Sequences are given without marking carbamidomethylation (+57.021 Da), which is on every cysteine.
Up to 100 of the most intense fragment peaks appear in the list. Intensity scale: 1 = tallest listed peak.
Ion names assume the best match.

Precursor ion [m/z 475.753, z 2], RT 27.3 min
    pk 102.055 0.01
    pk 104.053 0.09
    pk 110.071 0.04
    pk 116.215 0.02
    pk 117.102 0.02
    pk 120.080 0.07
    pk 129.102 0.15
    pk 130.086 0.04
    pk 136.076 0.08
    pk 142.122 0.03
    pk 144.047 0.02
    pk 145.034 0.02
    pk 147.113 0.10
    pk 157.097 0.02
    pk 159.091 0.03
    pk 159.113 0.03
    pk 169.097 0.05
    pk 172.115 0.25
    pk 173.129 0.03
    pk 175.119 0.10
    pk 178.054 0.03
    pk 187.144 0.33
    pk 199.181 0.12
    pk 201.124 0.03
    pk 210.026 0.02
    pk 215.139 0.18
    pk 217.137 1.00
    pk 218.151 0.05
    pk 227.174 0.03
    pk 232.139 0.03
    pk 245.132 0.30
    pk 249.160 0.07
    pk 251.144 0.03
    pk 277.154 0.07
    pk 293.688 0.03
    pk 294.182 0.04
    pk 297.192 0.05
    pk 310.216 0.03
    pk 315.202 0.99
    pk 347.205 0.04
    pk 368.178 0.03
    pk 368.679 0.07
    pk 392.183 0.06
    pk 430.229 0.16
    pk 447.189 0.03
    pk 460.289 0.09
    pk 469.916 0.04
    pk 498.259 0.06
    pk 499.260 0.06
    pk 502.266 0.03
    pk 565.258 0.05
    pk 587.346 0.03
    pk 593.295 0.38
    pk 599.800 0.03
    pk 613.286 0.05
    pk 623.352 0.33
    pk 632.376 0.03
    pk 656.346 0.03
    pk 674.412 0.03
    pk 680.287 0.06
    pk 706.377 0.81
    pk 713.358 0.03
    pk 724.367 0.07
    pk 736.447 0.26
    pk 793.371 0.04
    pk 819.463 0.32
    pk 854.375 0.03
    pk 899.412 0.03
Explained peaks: a2 = 217.137 | y3 = 315.202 | y6 = 706.377 | y5 = 593.295 | y7 = 819.463 | b2 = 245.132 | y4 = 430.229 | y1-H2O = 129.102 | internal-LI-CO = 199.181 | y1 = 147.113 | M immonium = 104.053 | Y immonium = 136.076 | internal-IY = 277.154 | internal-IY-CO = 249.160 | internal-IYD = 392.183 | internal-PA = 169.097 | y2 = 218.151 | y3-H2O = 297.192 | y1-NH3 = 130.086 | internal-YDPA = 447.189 | internal-LI = 227.174 | y2-NH3 = 201.124
Interpretation: MLIYDPAK
Match probability: 0.99
Alternatives: -
Calculated mass: 949.4943 Da
Bond coverage: 7 of 7
Taxon: Homo sapiens
Precursor neutral mass: 949.491 Da
Residues the ladder does not order: none

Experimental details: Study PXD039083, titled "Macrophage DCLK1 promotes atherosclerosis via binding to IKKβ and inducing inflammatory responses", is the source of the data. Organism: Homo sapiens. Conditions of this sample: strain: HEK293T; material: cell lysate immunoprecipitate; genotype: Flag-DCLK1 overexpression; extract: co-immunoprecipitation. The sample was digested using trypsin. Spectra from Q Exactive Plus, fragmentation method HCD.